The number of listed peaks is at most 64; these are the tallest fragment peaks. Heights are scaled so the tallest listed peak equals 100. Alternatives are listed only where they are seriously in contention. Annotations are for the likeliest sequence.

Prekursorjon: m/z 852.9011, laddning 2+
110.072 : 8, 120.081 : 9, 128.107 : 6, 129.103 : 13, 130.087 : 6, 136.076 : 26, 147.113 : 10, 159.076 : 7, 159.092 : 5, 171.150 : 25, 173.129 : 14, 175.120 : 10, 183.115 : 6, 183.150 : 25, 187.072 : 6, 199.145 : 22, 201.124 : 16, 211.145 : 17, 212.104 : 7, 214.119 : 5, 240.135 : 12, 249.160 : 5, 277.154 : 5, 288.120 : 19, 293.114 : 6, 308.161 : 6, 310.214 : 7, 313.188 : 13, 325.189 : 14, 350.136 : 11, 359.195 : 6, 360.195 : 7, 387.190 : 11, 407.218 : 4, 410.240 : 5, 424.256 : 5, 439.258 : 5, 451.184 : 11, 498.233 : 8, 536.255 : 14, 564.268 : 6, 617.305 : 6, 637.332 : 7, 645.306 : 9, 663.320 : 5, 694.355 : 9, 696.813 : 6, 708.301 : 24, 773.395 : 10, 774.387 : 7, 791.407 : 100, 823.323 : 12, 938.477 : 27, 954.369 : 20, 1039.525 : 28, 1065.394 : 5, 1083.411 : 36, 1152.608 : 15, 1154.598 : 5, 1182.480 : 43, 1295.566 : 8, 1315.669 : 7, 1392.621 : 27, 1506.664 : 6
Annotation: {"1182.480": "y10", "1083.411": "y9", "1392.621": "y12", "171.150": "a2", "708.301": "y6", "199.145": "b2", "954.369": "y8", "536.255": "y4", "325.189": "internal NPI", "313.188": "b3", "823.323": "y7", "175.120": "y1", "1295.566": "y11", "310.214": "internal PIV", "696.813": "y12++", "1506.664": "y13", "1065.394": "y9-H2O", "439.258": "internal PIVE", "410.240": "b4", "424.256": "internal VNPI"}
Top candidate: VVNPIVEMDGDEMTR
Posterior probability: 0.99
Mods: none; Molecular formula: C70H117N19O26S2; Mass error: +1.0 ppm; Cleavages seen: 10 of 14; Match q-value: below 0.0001; Residues the ladder does not order: G10-D11, E12-T14
Probably co-isolated: VTGEYLTFPGGGTQFK, charge 2, m/z 851.43; its peaks: y1 147.113, b2 201.124, b4 387.190, y6 637.332, y7 694.355, y8 791.407, y9 938.477, y10 1039.525, y11 1152.608, y12 1315.669

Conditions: The digestion used trypsin. Fragmented by HCD.